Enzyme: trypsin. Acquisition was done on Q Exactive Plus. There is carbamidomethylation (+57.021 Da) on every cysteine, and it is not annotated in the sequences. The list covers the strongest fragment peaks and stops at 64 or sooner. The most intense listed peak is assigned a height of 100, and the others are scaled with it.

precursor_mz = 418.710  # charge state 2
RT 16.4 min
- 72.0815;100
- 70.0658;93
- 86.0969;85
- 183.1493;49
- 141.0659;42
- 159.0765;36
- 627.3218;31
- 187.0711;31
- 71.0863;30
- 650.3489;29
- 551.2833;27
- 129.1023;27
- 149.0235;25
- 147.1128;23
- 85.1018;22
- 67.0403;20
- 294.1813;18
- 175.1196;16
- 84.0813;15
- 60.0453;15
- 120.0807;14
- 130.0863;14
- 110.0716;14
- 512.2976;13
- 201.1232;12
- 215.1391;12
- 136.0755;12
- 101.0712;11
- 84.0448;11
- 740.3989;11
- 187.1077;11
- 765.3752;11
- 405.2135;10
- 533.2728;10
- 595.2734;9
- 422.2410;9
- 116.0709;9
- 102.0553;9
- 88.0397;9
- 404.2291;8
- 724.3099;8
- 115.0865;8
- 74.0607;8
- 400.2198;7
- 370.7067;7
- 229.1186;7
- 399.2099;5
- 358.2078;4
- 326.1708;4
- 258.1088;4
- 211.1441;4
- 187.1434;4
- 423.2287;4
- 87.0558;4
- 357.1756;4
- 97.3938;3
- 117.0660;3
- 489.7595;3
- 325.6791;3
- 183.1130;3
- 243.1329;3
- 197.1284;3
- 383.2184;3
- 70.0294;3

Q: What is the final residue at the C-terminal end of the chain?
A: That is lysine (K).

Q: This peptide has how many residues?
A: 7 amino acid residues.

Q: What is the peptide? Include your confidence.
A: ADVEQFK (99%)

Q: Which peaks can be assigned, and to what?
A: 72.0815 V immonium; 159.0765 a2; 187.0711 b2; 650.3489 y5; 551.2833 y4; 129.1023 y1-H2O; 147.1128 y1; 294.1813 y2; 84.0813 K-NH3 immonium; 120.0807 F immonium; 130.0863 y1-NH3; 101.0712 Q immonium; 84.0448 E-H2O immonium; 765.3752 y6; 405.2135 y3-NH3; 533.2728 y4-H2O; 422.2410 y3; 102.0553 E immonium; 88.0397 D immonium; 404.2291 y3-H2O; 357.1756 VEQ internal; 325.6791 y5 2+

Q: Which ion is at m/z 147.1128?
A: It is y1 at m/z 147.1128: the last residue (K), charge 1+.

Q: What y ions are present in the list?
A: y1, y2, y3, y4, y5 and y6.

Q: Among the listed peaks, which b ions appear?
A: b2.